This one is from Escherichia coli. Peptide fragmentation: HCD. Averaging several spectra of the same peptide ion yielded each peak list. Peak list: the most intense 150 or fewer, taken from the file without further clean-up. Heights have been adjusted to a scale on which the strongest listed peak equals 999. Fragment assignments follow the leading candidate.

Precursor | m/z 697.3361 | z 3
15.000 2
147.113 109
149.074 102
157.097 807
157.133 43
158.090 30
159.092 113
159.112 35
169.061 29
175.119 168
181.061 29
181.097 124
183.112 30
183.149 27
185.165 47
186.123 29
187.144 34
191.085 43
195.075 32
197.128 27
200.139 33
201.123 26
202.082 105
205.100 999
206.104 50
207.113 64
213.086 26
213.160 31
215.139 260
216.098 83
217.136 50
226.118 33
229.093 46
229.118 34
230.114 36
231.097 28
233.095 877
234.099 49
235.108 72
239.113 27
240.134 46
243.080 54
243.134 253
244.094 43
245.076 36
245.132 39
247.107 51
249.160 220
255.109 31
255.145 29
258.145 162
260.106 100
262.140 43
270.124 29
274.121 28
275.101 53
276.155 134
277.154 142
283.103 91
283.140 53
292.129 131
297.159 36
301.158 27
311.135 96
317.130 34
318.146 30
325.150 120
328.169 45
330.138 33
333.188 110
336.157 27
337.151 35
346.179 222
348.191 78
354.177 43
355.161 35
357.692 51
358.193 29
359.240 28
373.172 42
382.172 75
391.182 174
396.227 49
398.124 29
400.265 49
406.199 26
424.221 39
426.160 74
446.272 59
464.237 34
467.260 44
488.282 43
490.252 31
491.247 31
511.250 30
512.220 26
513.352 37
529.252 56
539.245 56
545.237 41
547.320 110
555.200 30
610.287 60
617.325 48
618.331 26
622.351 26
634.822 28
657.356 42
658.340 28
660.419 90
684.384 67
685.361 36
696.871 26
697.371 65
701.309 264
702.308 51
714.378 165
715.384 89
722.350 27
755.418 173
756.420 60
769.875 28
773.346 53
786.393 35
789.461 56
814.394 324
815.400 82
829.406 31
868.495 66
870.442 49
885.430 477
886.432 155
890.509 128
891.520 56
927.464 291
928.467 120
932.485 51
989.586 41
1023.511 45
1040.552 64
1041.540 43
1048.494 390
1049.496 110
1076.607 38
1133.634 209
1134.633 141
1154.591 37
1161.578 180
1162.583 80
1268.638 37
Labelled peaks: 175.119 (y1+ +R) | 333.188 (y3+ +GT) | 446.272 (y4+ +I) | 547.320 (y5+ +T) | 684.384 (y6+ +H) | 755.418 (y7+ +A) | 870.442 (y8+ +D) | 927.464 (y9+ +G) | 464.237 (y9++) | 1040.552 (y10+ +I) | 1154.591 (y11+ +N) | 1268.638 (y12+ +N) | 634.822 (y12++) | 243.134 (b2+ +LE) | 406.199 (b3+ +Y) | 158.090 (y1-NH3+) | 769.875 (y14-NH3++) | 215.139 (a2+) | 159.092 (imm(W)) | 756.420 (y7+ 13C) | 928.467 (y9+ 13C) | 1041.540 (y10+ 13C)
Assignment: LEYQ[Deamidated]WTNNIGDAHTIGTR - good, 85%; or LEYQWTN[Deamidated]NIGDAHTIGTR - speculative, 10%
Localization is not certain.
Mods: deamidation on Q4 | Elemental formula: C91H136N26O31 | Backbone bonds with an ion: 13 of 17 | Species: Escherichia coli | Order not fixed by the main ion series: L1-E2, Q4-T6, G16-T17